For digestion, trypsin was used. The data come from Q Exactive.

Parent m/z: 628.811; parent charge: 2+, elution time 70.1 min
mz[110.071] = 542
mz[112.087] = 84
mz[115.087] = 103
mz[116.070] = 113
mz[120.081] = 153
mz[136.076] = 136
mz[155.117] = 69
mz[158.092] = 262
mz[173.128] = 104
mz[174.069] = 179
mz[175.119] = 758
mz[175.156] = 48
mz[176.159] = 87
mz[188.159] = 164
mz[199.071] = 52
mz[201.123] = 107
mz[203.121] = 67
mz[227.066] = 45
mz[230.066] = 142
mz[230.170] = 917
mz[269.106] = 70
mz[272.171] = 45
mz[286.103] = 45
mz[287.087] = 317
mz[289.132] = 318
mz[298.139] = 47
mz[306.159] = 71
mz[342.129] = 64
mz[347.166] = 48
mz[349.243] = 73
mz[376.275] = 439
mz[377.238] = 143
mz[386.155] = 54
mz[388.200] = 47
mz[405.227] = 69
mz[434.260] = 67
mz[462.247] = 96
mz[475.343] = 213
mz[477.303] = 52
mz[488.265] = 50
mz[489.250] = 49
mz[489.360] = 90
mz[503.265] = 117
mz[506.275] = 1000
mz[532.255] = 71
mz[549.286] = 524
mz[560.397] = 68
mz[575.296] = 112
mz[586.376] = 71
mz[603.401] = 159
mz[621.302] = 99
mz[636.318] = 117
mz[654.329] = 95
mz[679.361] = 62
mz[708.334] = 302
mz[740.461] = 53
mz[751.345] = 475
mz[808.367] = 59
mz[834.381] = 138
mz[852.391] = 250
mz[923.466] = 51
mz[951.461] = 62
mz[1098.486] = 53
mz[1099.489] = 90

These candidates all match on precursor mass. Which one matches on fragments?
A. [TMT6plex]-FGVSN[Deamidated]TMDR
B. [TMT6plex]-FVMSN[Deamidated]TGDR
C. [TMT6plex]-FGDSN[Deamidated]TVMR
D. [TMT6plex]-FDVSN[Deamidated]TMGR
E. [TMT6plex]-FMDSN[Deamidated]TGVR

C; [TMT6plex]-FGDSN[Deamidated]TVMR.

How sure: very high, 99%
Ion assignments: 506.275 y_4, 230.170 whole tag, 175.119 y_1, 549.286 b_3, 751.345 b_5, 289.132 y_2-17, 708.334 y_6, 158.092 y_1-17, 852.391 b_6, 120.081 F immonium, 377.238 b_1, 834.381 b_6-18, 636.318 b_4, 201.123 int(TV), 173.128 int(TV-28), 621.302 y_5, 112.087 R-17 immonium, 349.243 a_1, 306.159 y_2, 405.227 y_3, 434.260 b_2, 951.461 b_7, 923.466 a_7, 488.265 y_4-18, 489.250 y_4-17, 388.200 y_3-17